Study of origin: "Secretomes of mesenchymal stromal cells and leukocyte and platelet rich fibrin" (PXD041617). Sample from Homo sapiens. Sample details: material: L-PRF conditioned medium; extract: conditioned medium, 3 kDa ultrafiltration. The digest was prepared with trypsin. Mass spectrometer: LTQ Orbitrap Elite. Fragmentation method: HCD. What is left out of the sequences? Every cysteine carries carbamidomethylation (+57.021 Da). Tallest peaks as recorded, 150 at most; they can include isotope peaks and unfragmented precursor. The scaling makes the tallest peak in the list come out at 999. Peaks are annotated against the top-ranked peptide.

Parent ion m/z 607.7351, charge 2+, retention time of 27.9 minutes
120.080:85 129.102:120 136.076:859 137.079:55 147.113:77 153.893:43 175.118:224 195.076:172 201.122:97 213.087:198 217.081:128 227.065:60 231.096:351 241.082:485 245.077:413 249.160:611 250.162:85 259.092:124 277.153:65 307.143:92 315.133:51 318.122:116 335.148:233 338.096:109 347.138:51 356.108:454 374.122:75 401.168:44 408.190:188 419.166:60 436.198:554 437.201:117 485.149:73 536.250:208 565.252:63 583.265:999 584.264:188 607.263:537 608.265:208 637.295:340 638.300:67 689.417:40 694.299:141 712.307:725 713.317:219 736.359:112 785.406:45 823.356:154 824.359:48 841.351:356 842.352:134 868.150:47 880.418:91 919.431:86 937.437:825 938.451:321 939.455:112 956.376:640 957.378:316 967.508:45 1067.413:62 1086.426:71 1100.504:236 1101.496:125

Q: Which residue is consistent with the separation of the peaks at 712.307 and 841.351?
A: gap=129.044; residue=glutamate (E); residue mass=129.043

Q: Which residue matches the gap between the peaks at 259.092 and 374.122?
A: A residue mass of 115.027, that of aspartate (D), matches the observed gap of 115.030.

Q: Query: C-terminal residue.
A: That is arginine (R).

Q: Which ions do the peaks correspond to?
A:
- 120.080: F immonium
- 175.118: y1
- 217.081: int. ED-CO
- 227.065: int. ED-H2O
- 231.096: a2
- 241.082: b2-H2O
- 245.077: int. ED
- 259.092: b2
- 318.122: y2-NH3
- 335.148: y2
- 356.108: b3-H2O
- 374.122: b3
- 419.166: y3-NH3
- 436.198: y3
- 437.201: y3+i
- 485.149: b4-H2O
- 565.252: y4-H2O
- 583.265: y4
- 584.264: y4+i
- 694.299: y5-H2O
- 712.307: y5
- 713.317: y5+i
- 841.351: y6
- 842.352: y6+i
- 956.376: y7
- 957.378: y7+i
- 1067.413: y8-H2O

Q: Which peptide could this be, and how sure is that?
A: {"EEDEEFTCR": 0.99}

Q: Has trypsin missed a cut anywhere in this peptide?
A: Count: 0.

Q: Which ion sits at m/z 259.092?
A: Peak m/z 259.092 -> b2: the first 2 residues (EE), charge 1+.

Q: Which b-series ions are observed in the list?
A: b2 and b3.